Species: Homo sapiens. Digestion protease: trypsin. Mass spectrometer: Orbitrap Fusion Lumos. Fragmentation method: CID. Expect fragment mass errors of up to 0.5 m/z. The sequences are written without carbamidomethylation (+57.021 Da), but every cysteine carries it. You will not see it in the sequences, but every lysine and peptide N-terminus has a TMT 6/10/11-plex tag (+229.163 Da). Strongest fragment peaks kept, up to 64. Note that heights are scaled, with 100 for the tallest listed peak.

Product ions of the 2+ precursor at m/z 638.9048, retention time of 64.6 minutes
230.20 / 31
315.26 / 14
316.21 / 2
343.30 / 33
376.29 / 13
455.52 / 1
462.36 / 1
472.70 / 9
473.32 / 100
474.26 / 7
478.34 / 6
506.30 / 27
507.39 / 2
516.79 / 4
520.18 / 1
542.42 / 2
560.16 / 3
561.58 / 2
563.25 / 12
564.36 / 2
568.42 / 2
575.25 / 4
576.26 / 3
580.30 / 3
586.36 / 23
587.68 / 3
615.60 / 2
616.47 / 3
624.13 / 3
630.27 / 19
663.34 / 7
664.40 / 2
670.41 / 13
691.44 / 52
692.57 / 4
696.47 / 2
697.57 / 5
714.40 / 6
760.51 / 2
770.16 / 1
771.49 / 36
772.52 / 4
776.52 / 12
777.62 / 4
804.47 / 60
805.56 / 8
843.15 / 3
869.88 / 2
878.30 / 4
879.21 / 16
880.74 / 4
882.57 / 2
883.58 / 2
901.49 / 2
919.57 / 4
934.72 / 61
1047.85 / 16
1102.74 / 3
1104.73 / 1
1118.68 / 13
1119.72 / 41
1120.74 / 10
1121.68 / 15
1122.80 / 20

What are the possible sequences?
- LYGQLPK (prob. 99%)

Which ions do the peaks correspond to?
{"315.26": "a1", "343.30": "b1", "376.29": "y1", "473.32": "y2", "474.26": "y2 13C", "478.34": "a2", "506.30": "b2", "507.39": "b2 13C", "563.25": "b3", "564.36": "b3 13C", "568.42": "y3-H2O", "586.36": "y3", "691.44": "b4", "692.57": "b4 13C", "696.47": "y4-H2O", "714.40": "y4", "771.49": "y5", "772.52": "y5 13C", "776.52": "a5", "804.47": "b5", "805.56": "b5 13C", "883.58": "b6-H2O", "901.49": "b6", "934.72": "y6"}

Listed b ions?
b1, b2, b3, b4, b5 and b6.

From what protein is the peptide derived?
Glutathione S-transferase P (GSTP1, P09211), residues 49 to 55.

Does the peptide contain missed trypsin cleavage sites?
No site was missed.

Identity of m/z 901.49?
The m/z 901.49 peak is b6, meaning the first 6 residues (LYGQLP), charge 1+.